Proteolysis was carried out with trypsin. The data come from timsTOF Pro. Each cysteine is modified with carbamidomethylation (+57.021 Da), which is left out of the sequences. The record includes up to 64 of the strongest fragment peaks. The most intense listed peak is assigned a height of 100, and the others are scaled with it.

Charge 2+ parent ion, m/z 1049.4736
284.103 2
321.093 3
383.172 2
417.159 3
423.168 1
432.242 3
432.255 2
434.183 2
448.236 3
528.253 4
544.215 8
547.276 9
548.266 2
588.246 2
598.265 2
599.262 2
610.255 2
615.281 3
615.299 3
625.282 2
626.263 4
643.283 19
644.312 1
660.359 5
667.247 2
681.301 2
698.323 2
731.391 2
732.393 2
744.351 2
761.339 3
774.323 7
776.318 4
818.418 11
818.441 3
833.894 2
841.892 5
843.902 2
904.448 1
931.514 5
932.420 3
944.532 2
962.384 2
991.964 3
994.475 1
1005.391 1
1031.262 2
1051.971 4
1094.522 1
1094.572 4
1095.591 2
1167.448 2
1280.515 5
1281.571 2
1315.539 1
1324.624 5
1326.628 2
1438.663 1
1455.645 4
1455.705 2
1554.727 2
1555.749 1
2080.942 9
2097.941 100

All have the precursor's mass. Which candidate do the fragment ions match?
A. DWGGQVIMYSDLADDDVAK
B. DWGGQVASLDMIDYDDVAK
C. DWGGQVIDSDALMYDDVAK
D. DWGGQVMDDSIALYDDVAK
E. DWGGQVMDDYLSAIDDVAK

DWGGQVMDDYLSAIDDVAK, candidate E. The b and y ion matches total 8 for A, 8 for B, 8 for C, 11 for D and 17 for E.

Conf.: firm, 99%
Fragment ions: 432.242 y4, 547.276 y5, 660.359 y6, 731.391 y7, 818.418 y8, 931.514 y9, 1094.572 y10, 1324.624 y12, 1455.645 y13, 1554.727 y14, 841.892 y15^2, 991.964 y18^2, 544.215 b5, 643.283 b6, 774.323 b7, 1167.448 b10, 1280.515 b11, 1438.663 y13-NH3, 284.103 b2-H2O, 625.282 b6-H2O, 626.263 b6-NH3, 2097.941 prec